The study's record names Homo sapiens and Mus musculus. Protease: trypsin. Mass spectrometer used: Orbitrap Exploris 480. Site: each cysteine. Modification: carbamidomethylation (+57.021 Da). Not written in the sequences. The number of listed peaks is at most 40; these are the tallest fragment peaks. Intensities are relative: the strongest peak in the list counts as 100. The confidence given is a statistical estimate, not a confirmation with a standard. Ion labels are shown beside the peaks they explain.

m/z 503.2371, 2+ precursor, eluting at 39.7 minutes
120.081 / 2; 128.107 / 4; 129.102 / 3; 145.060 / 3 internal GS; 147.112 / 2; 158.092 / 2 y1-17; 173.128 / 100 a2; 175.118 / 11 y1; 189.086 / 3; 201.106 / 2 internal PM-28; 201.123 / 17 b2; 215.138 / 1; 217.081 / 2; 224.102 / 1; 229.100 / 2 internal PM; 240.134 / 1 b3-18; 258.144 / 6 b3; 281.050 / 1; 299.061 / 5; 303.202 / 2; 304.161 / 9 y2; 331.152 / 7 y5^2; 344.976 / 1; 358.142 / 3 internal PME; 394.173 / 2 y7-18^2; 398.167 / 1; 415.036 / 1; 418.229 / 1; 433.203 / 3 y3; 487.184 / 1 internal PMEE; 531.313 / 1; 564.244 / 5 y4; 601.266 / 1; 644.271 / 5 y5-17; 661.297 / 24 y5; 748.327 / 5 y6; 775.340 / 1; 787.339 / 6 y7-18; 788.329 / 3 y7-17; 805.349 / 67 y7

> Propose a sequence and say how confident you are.
SIGSPMEER [0.99]

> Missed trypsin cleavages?
Count: 0.

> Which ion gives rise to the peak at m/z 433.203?
m/z 433.203 represents y3, namely the last 3 residues (EER), charge 1+.